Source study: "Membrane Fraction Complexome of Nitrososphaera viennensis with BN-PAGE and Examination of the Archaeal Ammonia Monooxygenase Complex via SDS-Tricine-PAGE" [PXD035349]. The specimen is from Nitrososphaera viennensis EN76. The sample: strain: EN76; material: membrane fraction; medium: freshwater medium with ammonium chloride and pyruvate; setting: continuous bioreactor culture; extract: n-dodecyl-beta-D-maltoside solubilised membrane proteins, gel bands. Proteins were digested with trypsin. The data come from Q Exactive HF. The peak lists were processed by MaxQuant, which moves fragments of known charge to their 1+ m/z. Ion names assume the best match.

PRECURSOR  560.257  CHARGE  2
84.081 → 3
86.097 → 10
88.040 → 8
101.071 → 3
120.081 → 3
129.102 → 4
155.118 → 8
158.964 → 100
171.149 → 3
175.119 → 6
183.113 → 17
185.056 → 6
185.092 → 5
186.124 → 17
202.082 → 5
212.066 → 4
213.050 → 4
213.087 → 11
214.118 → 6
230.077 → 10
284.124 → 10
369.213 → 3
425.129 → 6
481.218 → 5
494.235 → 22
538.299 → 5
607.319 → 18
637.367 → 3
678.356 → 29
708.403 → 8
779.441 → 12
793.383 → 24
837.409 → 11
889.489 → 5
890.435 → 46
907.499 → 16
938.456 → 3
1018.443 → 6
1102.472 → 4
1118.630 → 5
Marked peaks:
- y_1, 175.119
- y_3, 494.235
- y_4, 607.319
- y_5, 678.356
- y_6, 793.383
- y_7, 890.435
- b_2, 230.077
- b_2-18, 212.066
- b_2-17, 213.050
- b_4-17, 425.129
- a_1, 88.040
- a_2, 202.082
- int. PD-28, 185.092
- int. PD, 213.087
- int. PDA, 284.124
- Imm-L/I, 86.097
Leading candidate: DNPDAITW[+31.9898]R
Assignment confidence: very likely
PTMs: dioxidation on W8 | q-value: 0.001 | Protein match: Late embryogenesis abundant protein LEA-2 subgroup domain-containing protein (NVIE_013120, A0A060HQV1) | Residues: 135-143 | Order not fixed by the main ion series: D1-N2, T7-W8